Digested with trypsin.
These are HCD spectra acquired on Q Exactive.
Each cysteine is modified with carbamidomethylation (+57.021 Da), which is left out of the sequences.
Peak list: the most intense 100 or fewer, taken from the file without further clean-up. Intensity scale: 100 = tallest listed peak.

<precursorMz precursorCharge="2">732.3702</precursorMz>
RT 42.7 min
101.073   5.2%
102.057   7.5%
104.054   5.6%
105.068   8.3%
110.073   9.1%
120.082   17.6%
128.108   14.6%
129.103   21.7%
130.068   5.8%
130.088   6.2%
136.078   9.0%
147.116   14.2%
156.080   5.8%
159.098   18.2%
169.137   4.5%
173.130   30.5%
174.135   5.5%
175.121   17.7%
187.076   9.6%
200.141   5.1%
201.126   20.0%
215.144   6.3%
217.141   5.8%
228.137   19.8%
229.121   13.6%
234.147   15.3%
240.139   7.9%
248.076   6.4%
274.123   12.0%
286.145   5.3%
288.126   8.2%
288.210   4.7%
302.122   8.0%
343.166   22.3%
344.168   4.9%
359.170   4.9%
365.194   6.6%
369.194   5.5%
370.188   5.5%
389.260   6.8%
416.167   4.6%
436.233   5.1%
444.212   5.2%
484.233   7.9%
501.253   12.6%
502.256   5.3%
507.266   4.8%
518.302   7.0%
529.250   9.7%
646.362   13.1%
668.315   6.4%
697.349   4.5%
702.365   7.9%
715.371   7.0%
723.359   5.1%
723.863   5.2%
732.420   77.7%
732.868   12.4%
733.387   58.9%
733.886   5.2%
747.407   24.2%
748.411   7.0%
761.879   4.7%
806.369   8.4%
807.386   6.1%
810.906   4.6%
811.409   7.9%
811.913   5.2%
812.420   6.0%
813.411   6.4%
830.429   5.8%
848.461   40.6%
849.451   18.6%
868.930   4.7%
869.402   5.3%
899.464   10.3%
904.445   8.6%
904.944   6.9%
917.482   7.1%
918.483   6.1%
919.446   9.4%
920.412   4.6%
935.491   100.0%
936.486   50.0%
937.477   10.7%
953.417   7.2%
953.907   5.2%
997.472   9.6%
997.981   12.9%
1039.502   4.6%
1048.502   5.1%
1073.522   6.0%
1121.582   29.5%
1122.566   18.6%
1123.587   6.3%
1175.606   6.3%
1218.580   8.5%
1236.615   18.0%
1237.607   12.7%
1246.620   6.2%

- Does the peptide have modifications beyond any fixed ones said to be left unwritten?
  Nope.

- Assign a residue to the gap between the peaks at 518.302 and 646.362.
  It works out to 128.060, which fits glutamine (Q) (residue mass 128.059).

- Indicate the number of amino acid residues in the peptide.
  Its length is 13 residues.

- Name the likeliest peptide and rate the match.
  1) GGLDWSTTQETLR (99%)

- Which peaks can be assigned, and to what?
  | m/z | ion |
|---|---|
| 101.073 | immonium Q |
| 102.057 | immonium E |
| 175.121 | y1+ |
| 200.141 | a3+ |
| 228.137 | b3+ |
| 286.145 | int. GLD |
| 288.210 | y2+ |
| 343.166 | b4+ |
| 344.168 | b4+ M+1 |
| 389.260 | y3+ |
| 501.253 | a5+ |
| 502.256 | a5+ M+1 |
| 518.302 | y4+ |
| 529.250 | b5+ |
| 646.362 | y5+ |
| 723.359 | parent-H2O++ |
| 723.863 | parent-NH3++ |
| 747.407 | y6+ |
| 748.411 | y6+ M+1 |
| 848.461 | y7+ |
| 917.482 | y8-H2O+ |
| 918.483 | y8-H2O+ M+1 |
| 935.491 | y8+ |
| 936.486 | y8+ M+1 |
| 1121.582 | y9+ |
| 1218.580 | y10-H2O+ |
| 1236.615 | y10+ |

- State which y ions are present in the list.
  y1, y2, y3, y4, y5, y6, y7, y8, y9 and y10.

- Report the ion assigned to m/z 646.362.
  At m/z 646.362 the ion is y5+, which denotes the last 5 residues (QETLR), charge 1+.

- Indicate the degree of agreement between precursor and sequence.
  theoretical_mz=732.3599; error=+14.1 ppm.

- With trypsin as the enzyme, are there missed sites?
  It has none.